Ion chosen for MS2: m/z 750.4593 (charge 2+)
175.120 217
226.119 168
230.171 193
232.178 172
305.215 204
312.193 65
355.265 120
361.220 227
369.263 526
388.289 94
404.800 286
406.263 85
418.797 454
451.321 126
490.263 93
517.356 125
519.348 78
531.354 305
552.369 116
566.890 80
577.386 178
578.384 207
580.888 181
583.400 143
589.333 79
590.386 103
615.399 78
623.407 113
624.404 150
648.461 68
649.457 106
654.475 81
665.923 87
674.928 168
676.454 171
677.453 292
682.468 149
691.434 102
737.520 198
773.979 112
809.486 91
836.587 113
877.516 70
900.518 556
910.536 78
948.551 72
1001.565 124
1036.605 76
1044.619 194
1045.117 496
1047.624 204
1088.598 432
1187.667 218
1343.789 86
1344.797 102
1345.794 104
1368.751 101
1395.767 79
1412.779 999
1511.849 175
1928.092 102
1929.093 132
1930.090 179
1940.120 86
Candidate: (+304.21)-TLATWATK(+304.21) [90%]
Chemical formula: C57[13C]14H116N12[15N]4O18; Precursor error: +2.4 ppm; Matched intensity: 11%; Bond coverage: 7 of 7; Protein match: Importin subunit beta-1 (Kpnb1, P70168); Precursor neutral mass: 1498.904 Da; Residues the ladder does not order: none
Peak identities:
175.120 217 none
226.119 168 none
230.171 193 none
232.178 172 none
305.215 204 tag ion
312.193 65 none
355.265 120 none
361.220 227 none
369.263 526 none
388.289 94 none
404.800 286 none
406.263 85 b1+
418.797 454 none
451.321 126 y1+
490.263 93 none
517.356 125 none
519.348 78 b2+
531.354 305 none
552.369 116 y2+
566.890 80 none
577.386 178 none
578.384 207 none
580.888 181 none
583.400 143 none
589.333 79 none
590.386 103 b3+
615.399 78 none
623.407 113 y3+
624.404 150 none
648.461 68 none
649.457 106 none
654.475 81 none
665.923 87 none
674.928 168 none
676.454 171 none
677.453 292 none
682.468 149 none
691.434 102 b4+
737.520 198 none
773.979 112 none
809.486 91 y4+
836.587 113 none
877.516 70 b5+
900.518 556 none
910.536 78 y5+
948.551 72 b6+
1001.565 124 none
1036.605 76 none
1044.619 194 none
1045.117 496 none
1047.624 204 none
1088.598 432 none
1187.667 218 none
1343.789 86 none
1344.797 102 none
1345.794 104 none
1368.751 101 none
1395.767 79 none
1412.779 999 none
1511.849 175 none
1928.092 102 none
1929.093 132 none
1930.090 179 none
1940.120 86 none

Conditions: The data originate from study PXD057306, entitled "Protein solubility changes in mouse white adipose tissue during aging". The sample is from Mus musculus. Conditions of this sample: run type: fraction series; material: white adipose tissue; fraction: basic pH reverse phase fraction 40. The digest was prepared with trypsin. Which instrument and fragmentation? Q Exactive HF and HCD.